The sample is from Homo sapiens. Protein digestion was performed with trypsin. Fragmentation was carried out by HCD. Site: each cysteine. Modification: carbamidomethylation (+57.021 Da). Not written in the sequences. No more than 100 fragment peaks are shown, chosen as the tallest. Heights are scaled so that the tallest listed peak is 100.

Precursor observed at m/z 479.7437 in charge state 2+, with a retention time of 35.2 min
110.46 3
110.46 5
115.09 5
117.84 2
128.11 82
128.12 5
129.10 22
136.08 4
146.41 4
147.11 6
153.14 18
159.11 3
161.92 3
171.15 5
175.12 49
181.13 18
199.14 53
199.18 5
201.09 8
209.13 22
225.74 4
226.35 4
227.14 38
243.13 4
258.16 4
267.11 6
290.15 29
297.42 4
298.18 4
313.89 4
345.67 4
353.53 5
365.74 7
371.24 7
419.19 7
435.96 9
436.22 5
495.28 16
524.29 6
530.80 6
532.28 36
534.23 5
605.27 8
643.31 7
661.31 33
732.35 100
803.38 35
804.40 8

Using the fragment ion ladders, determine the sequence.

Neutral precursor mass: 957.473 Da, from m/z 479.7437 at charge 2+.

We read the y series from the C-terminus, starting from water plus a proton (19.018):
y1 175.12: +156.10 = R
y2 290.15: +115.03 = D
y3 419.19: +129.04 = E
y4 532.28: +113.09 = L/I
y5 661.31: +129.03 = E
y6 732.35: +71.04 = A
y7 803.38: +71.03 = A
Last y ion to whole peptide (MH+): 155.10 = L/I with the terminal +42.01

Reading the b ions from the N-terminus, with a proton (1.007) as the start:
b(n) 227.14: +226.13 = unidentified residues
b(n) 298.18: +71.04 = A

matched_peptide = (ac)-LAAELEDR; calculated_mass = 957.477 Da. Telling L from I takes more than these masses.

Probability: 99%
Marked peaks:
ion	m/z
y1 +R	175.12
y2 +D	290.15
y3 +E	419.19
y4 +L	532.28
y5 +E	661.31
y6 +A	732.35
y7 +A	803.38
b2 +(ac)-LA	227.14
b3 +A	298.18
b2-18	209.13
a1	128.11
a2	199.14
internal AE	201.09
internal EL	243.13